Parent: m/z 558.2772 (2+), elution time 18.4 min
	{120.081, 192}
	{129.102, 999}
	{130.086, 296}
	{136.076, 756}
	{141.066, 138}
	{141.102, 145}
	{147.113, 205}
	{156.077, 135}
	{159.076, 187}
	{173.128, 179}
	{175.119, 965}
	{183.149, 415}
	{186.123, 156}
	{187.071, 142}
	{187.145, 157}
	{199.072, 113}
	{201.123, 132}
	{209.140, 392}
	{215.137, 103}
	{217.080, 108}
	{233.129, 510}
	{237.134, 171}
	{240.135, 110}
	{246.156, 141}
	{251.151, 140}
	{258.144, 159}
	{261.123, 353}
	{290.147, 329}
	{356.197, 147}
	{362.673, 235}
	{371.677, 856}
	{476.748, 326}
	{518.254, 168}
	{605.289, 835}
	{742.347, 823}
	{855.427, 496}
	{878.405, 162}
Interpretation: YPIHSVEDR
ID confidence: 99%
Theoretical neutral mass: 1114.5407 Da
Share of listed intensity explained: 58%
Bond coverage: 7 of 8
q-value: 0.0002
Taxon: Mus musculus
Order not fixed by the main ion series: V6-E7
Ion assignments:
y1 175.119
y2 290.147
y4 518.254
y5 605.289
y6 742.347
y6^2+ 371.677
y7 855.427
y8^2+ 476.748
b2 261.123
y6-18^2+ 362.673
b3-18 356.197
a2 233.129
internal-IH 251.151
imm. Y 136.076

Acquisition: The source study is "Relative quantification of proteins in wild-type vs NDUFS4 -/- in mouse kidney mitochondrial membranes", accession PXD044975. The sample was obtained from Mus musculus. Conditions of this sample: material: kidney mitochondrial membranes; genotype: Ndufs4 knockout (-/-); health: Leigh syndrome model; time: age 4-5 weeks. The peptides come from proteins digested with trypsin. Spectra from Q Exactive HF, fragmentation method HCD.